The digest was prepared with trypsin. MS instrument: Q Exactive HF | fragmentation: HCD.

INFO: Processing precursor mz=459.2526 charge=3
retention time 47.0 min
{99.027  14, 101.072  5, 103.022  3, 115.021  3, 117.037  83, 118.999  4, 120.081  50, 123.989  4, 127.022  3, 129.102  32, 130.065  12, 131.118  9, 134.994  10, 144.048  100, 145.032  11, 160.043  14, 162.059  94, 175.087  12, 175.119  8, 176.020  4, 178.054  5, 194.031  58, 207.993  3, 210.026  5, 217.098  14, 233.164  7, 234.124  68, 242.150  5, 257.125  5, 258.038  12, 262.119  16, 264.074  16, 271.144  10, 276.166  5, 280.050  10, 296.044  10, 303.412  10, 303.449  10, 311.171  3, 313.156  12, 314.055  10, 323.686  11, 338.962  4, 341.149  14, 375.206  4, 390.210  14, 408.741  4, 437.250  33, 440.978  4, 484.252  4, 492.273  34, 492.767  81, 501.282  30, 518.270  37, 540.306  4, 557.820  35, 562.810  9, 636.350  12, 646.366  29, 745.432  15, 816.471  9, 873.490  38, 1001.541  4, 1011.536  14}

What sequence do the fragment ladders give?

A neutral mass of 1374.736 Da follows from the precursor at m/z 459.2526 with charge 3+.

Reading the y ions from the C-terminus, with water plus a proton (19.018) as the start:
y1 175.119: +156.101 = R
y2 276.166: +101.047 = T
y3 390.210: +114.044 = N
y4 518.270: +128.060 = Q
y5 646.366: +128.096 = K
y6 745.432: +99.066 = V
y7 816.471: +71.039 = A
y8 873.490: +57.019 = G
y9 1001.541: +128.051 = Q
The last y ion falls 374.20 short of MH+, which corresponds to unidentified residues

b series | from N-terminus | start H+ (1.007):
b2 262.119: +261.112 = perhaps F + N (order unknown)
b3 375.206: +113.087 = L/I

From these steps alone: [261.112 Da]LQGAVKQNTR. Each L may be isoleucine.

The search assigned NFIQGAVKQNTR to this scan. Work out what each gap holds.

The gap of 261.112 is NF, calculated 261.111.
Peptide mass: 1374.737 Da (calculated).

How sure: very high, 99%
Peak labels:
immonium Q: 101.07
immonium F: 120.08
y1: 175.12
a2: 234.12
internal IQ: 242.15
internal QGA: 257.13
b2: 262.12
y2: 276.17
y5++: 323.69
b3: 375.21
y3: 390.21
y7++: 408.74
y8++: 437.25
y9-H2O++: 492.27
y9-NH3++: 492.77
y9++: 501.28
y4: 518.27
y10++: 557.82
y5: 646.37
y6: 745.43
y7: 816.47
y8: 873.49
y9: 1001.54